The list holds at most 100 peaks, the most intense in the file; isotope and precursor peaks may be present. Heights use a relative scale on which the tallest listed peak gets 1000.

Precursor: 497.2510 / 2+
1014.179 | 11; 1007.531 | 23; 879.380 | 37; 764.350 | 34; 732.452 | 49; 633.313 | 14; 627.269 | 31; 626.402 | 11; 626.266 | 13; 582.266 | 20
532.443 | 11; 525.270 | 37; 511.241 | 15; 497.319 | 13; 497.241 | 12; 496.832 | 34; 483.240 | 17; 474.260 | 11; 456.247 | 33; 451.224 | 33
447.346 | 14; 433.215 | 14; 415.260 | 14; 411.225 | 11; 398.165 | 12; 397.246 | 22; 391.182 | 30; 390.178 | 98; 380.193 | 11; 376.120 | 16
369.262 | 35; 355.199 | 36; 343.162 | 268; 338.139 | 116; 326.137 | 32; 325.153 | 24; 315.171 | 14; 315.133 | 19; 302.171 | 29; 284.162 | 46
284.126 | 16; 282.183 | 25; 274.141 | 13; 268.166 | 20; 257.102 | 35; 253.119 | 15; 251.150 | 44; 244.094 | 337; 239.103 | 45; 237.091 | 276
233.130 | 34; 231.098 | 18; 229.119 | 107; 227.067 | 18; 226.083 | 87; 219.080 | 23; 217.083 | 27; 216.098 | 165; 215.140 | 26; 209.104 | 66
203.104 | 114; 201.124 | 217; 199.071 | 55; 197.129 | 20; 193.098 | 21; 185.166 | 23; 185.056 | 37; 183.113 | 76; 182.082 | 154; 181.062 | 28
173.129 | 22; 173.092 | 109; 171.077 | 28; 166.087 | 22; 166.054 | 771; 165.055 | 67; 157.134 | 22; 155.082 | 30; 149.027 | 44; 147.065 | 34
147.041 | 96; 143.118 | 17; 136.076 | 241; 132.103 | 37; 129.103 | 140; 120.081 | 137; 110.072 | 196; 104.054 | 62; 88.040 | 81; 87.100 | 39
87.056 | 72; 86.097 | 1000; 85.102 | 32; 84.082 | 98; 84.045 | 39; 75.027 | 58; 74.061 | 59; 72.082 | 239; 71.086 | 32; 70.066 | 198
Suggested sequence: NEVLSITAM(+15.99) (almost certain)
Mods: oxidation on M9
Formula: C41H72N10O16S
Matched intensity: 59%
Backbone bonds with an ion: 7 of 8
Measured neutral mass: 992.487 Da
Ions assigned:
72.082  imm(V)
74.061  imm(T)
84.045  imm(E-H2O)
86.097  imm(L/I)
87.056  a1
87.100  imm(L/I) M+1
104.054  imm(M)
166.054  y1
173.092  y2-CH4SO
173.129  internal-LS-CO
183.113  internal-LS-H2O
197.129  internal-IT-H2O
201.124  internal-LS
215.140  internal-IT
216.098  a2
219.080  y2-H2O
226.083  b2-H2O
227.067  b2-NH3
229.119  internal-EV
237.091  y2
244.094  b2
274.141  y3-CH4SO
284.162  internal-SIT-H2O
302.171  internal-SIT
315.171  a3
325.153  b3-H2O
326.137  b3-NH3
338.139  y3
343.162  b3
415.260  internal-LSIT
433.215  y4-H2O
451.224  y4
456.247  b4
474.260  y5-CH4SO
525.270  b5-H2O

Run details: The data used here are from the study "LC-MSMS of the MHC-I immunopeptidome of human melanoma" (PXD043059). The sample analysed here came from Homo sapiens. Experimental condition: extract: MHC class I immunoprecipitated peptides. Digestion enzyme: none used. MS used: orbitrap.